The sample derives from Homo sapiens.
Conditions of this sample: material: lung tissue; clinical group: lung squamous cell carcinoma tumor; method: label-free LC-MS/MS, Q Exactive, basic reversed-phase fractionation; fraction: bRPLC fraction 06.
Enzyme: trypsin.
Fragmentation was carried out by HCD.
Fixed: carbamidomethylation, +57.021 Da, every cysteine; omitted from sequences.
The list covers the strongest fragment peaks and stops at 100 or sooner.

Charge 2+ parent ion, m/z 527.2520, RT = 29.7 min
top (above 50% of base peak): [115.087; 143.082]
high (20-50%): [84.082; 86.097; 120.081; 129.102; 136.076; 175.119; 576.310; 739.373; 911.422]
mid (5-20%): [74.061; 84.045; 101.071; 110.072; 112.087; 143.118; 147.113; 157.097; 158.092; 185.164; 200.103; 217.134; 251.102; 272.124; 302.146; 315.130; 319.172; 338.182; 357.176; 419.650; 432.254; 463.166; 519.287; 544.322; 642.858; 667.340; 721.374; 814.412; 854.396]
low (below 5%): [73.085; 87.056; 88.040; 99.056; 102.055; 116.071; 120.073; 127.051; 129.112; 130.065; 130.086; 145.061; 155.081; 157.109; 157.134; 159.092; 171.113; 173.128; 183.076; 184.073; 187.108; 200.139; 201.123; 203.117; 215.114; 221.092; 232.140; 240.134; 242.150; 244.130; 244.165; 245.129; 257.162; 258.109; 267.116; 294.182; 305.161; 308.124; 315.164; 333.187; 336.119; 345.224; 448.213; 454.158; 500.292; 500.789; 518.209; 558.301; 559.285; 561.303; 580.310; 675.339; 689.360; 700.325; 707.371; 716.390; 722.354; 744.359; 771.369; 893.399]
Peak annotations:
  86.10 imm. L/I
  88.04 imm. D
  112.09 imm. R-NH3
  115.09 a1
  127.05 int. GS-H2O
  129.11 imm. R
  136.08 imm. Y
  143.08 b1
  145.06 int. GS
  157.11 y1-H2O
  158.09 y1-NH3
  173.13 int. SL-CO
  175.12 y1
  200.10 b2
  201.12 int. SL
  215.11 y2-NH3
  221.09 int. YG
  232.14 y2
  302.15 y3-NH3
  308.12 int. YGS
  315.13 b3
  319.17 y3
  336.12 int. GDY
  432.25 y4
  519.29 y5
  558.30 y6-H2O
  559.29 y6-NH3
  576.31 y6
  739.37 y7
  854.40 y8
  911.42 y9
Sequence: [Carbamyl]-VGDYGSLSGR
Reliability: near certain
PTMs: carbamylation on the N-terminus
Elemental formula: C43H68N14O17
Theoretical neutral mass: 1052.4887 Da
Backbone bonds with an ion: 9 of 9
Taxon: Homo sapiens